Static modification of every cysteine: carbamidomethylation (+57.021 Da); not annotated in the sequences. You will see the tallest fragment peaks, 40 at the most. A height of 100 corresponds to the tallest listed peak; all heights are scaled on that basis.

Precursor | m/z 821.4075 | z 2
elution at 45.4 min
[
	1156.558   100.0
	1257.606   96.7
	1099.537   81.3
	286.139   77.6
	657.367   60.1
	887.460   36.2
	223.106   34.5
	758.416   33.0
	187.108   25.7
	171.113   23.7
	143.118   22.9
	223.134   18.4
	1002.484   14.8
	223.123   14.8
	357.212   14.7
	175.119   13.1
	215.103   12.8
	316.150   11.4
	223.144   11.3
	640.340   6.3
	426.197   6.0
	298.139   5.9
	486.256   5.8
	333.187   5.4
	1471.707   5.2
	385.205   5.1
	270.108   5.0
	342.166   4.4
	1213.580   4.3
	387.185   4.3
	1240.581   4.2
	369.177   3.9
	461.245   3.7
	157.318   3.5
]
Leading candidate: AVDVTGPDETPVQGTR
How sure: confident
Mods: none
Formula: C68H112N20O27
Monoisotopic mass: 1640.8006 Da
Mass error: -0.1 ppm
Matched intensity: 86%
Protein's organism: Cajanus cajan
Observed mass: 1640.800 Da
Order not fixed by the main ion series: A1-V2, P11-V12, G14-T15
Annotated peaks:
143.118 a2
171.113 b2
175.119 y1
187.108 internal VD-CO
215.103 internal VD
270.108 internal GPD
286.139 b3
298.139 internal DVT-H2O
316.150 internal DVT
333.187 y3
357.212 a4
385.205 b4
461.245 y4
486.256 b5
657.367 y6
758.416 y7
887.460 y8
1002.484 y9
1099.537 y10
1156.558 y11
1240.581 y12-NH3
1257.606 y12
1471.707 y14

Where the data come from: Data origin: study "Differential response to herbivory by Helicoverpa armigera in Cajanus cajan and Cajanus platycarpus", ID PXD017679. The sample originates from Cajanus cajan. Experimental condition: material: leaf. The peptides result from digestion with trypsin. The mass spectrometer used for acquisition was Q Exactive HF.